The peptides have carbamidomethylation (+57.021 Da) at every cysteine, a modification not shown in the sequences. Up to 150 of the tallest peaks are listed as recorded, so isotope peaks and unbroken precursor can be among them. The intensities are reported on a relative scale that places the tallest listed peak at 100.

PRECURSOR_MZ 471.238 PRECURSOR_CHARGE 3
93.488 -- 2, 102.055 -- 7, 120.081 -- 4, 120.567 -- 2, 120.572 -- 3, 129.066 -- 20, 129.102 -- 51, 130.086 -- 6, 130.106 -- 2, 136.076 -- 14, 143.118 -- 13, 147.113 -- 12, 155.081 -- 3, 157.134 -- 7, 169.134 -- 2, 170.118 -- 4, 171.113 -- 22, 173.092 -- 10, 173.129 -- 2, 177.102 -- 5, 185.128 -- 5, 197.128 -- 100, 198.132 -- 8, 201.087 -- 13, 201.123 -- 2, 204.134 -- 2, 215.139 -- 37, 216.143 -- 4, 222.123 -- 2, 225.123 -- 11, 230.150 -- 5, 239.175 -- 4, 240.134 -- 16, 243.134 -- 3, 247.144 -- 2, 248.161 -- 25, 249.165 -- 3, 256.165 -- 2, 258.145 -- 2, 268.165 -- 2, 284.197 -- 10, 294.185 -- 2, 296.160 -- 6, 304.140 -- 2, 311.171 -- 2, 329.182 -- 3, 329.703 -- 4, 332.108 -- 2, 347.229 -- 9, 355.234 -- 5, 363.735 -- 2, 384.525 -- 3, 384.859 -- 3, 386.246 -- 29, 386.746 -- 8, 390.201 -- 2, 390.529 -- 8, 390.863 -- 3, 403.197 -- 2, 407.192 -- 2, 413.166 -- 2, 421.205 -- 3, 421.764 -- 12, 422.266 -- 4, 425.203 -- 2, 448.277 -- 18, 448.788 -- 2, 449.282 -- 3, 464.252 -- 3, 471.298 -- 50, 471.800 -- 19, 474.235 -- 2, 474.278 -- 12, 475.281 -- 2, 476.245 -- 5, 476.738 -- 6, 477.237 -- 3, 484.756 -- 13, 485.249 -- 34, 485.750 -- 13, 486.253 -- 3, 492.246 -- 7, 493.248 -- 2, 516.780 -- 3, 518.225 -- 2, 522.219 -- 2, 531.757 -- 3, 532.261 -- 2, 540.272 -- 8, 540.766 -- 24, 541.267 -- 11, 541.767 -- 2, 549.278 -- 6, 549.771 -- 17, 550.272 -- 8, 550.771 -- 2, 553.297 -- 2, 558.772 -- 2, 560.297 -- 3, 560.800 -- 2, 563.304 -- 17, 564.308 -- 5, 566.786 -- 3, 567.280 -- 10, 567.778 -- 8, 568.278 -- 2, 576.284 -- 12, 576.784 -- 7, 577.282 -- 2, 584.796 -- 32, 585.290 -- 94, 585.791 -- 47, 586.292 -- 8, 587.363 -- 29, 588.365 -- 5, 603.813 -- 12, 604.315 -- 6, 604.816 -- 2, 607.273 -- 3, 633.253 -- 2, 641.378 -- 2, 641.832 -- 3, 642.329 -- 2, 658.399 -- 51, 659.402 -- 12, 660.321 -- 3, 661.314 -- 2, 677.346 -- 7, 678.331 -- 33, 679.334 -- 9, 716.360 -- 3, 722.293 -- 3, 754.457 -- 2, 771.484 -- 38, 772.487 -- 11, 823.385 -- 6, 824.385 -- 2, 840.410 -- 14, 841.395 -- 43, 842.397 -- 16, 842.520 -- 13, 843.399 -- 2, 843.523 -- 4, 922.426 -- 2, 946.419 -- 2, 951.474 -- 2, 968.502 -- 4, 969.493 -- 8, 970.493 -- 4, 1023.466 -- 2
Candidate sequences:
1) EIAEKYN[+0.9840]DTVTK	99%
Mods: deamidation on N7; Monoisotopic mass: 1410.6878 Da; Explained intensity: 52%; Bonds covered: 11 of 11; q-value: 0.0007; Species: Caenorhabditis elegans; Measured neutral mass: 1410.692 Da; Order taken from the database: none
Peaks accounted for:
| m/z | ion |
|---|---|
| 585.29 | y10²⁺ |
| 129.10 | y1-H2O |
| 585.79 | y10²⁺ iso1 |
| 841.40 | y7 |
| 215.14 | a2 |
| 485.25 | y8²⁺ |
| 678.33 | y6 |
| 248.16 | y2 |
| 540.77 | y9-H2O²⁺ |
| 448.28 | y4 |
| 563.30 | y5 |
| 549.77 | y9²⁺ |
| 842.40 | y7 iso1 |
| 240.13 | int(EK-H2O) |
| 136.08 | imm Y |
| 201.09 | int(AE) |
| 485.75 | y8²⁺ iso1 |
| 147.11 | y1 |
| 576.28 | y10-H2O²⁺ |
| 225.12 | b2-H2O |
| 541.27 | y9-H2O²⁺ iso1 |
| 173.09 | int(AE-CO) |
| 347.23 | y3 |
| 679.33 | y6 iso1 |
| 586.29 | y10²⁺ iso2 |
| 550.27 | y9²⁺ iso1 |
| 969.49 | y8 |
| 390.53 | y10³⁺ |
| 492.25 | int(AEKY) |
| 102.06 | a1 |
| 157.13 | int(IA-CO) |
| 576.78 | y10-H2O²⁺ iso1 |
| 296.16 | b3-H2O |
| 823.39 | y7-H2O |
| 130.09 | y1-NH3 |
| 476.74 | y8-NH3²⁺ |
| 185.13 | int(IA) |
| 476.25 | y8-H2O²⁺ |
| 230.15 | y2-H2O |
| 564.31 | y5 iso1 |
| 970.49 | y8 iso1 |
| 216.14 | a2 iso1 |
| 660.32 | y6-H2O |
| 449.28 | y4 iso1 |
| 390.86 | y10³⁺ iso1 |
| 716.36 | b6-H2O |
| 243.13 | b2 |
| 329.18 | int(AEK) |
| 421.21 | y7²⁺ |
| 477.24 | y8-NH3²⁺ iso1 |
| 641.83 | y11²⁺ |
| 486.25 | y8²⁺ iso2 |
| 249.17 | y2 iso1 |
| 946.42 | b8-H2O |
| 824.39 | y7-H2O iso1 |
| 130.11 | y1-H2O iso1 |
| 173.13 | int(TV-CO) |
| 425.20 | b7²⁺ |
| 522.22 | int(KYN[+0.9840]D) |
| 541.77 | y9-H2O²⁺ iso2 |
| 201.12 | int(TV) |
| 843.40 | y7 iso2 |
| 951.47 | y8-H2O |
| 311.17 | int(AEK-H2O) |
| 258.15 | int(EK) |
| 577.28 | y10-H2O²⁺ iso2 |
| 407.19 | int(KYN[+0.9840]) |
| 493.25 | int(AEKY) iso1 |
| 332.11 | int(N[+0.9840]DT) |
| 550.77 | y9²⁺ iso2 |
| 642.33 | y11²⁺ iso1 |
| 553.30 | b5-H2O |

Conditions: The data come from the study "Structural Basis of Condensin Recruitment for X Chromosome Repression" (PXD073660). The biological source of the sample is Caenorhabditis elegans. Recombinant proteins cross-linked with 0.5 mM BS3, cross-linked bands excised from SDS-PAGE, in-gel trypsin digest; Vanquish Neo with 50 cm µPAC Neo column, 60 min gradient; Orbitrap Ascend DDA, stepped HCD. Sample details: treatment: BS3 cross-linking; dose: 0.5 mM BS3; extract: in-gel trypsin digest of cross-linked bands. The proteins had been digested by trypsin. The peptides were measured on Orbitrap Ascend.